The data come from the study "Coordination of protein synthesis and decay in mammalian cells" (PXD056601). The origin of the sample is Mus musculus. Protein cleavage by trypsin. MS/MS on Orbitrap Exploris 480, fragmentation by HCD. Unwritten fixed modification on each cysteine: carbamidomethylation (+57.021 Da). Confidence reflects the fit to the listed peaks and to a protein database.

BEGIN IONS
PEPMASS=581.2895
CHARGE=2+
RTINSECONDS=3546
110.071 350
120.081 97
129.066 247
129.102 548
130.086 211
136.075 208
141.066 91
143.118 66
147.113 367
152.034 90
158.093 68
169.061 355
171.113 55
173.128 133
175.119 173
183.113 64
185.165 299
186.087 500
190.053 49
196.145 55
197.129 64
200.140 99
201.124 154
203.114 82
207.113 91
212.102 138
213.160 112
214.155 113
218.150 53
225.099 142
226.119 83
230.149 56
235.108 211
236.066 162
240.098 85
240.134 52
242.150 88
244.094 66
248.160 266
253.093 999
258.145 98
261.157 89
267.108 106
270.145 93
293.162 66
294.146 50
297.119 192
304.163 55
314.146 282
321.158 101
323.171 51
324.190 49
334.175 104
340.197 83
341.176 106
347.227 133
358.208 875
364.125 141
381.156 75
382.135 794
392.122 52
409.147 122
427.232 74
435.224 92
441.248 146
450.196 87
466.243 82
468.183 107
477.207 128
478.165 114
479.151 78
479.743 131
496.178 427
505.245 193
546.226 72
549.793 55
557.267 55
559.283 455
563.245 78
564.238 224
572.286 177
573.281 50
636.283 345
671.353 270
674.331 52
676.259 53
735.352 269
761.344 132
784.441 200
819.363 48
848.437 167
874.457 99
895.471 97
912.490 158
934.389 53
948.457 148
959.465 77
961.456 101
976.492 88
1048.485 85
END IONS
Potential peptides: {"GQQLVMM(+15.99)PNK": 0.95}
PTMs: oxidation on M7
Elemental formula: C48H84N14O15S2
Intensity explained: 36%
Cleavages seen: 8 of 9
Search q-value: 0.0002
Neutral mass: 1160.564 Da
Stretches of unproven order: G1-Q2
Explained peaks: 358.208: y3, 129.102: y1-H2O, 186.087: b2, 147.113: y1, 169.061: b2-NH3, 636.283: y5, 314.146: b3, 671.353: y6-CH4SO, 735.352: y6, 130.086: y1-NH3, 784.441: y7-CH4SO, 505.245: y4, 297.119: b3-NH3, 572.286: precursor-H2O^2+, 848.437: y7, 912.490: y8-CH4SO, 441.248: y4-CH4SO, 261.157: y2, 976.492: y8, 340.197: y3-H2O, 959.465: y8-NH3, 427.232: b4, 158.093: a2